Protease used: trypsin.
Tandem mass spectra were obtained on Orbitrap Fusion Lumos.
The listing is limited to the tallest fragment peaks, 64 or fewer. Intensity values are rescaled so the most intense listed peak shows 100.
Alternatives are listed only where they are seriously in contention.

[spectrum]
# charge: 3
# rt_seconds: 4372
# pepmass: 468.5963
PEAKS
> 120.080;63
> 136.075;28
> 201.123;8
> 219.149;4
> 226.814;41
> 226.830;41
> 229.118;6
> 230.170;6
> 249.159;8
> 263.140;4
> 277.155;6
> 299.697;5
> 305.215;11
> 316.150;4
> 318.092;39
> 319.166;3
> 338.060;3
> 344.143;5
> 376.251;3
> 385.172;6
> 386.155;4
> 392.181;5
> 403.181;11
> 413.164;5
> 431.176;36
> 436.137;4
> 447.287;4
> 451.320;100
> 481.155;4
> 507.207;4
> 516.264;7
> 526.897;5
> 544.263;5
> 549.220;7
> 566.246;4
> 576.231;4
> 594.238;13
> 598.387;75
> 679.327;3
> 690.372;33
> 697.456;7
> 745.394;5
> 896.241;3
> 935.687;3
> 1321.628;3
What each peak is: 120.080: immonium F, 136.075: immonium Y, 201.123: b2, 229.118: internal-DL, 249.159: internal-LY-CO, 263.140: internal-YV, 277.155: internal-LY, 299.697: y2++, 305.215: tag ion, 316.150: b3, 318.092: internal-SDD, 344.143: internal-DDL, 392.181: internal-DLY, 403.181: a4, 413.164: b4-H2O, 431.176: b4, 451.320: y1, 507.207: internal-DDLY, 516.264: a5, 544.263: b5, 598.387: y2, 697.456: y3
Candidate peptides:
* ISDDLYVFK(+304.21) (0.99)
Molecular formula: C60[13C]7H103N11[15N]2O19
Theoretical neutral mass: 1402.7669 Da
Precursor error: +0.1 ppm
Bonds covered: 7 of 8
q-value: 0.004
Observed mass: 1402.767 Da
Residues whose order the peaks leave open: I1-S2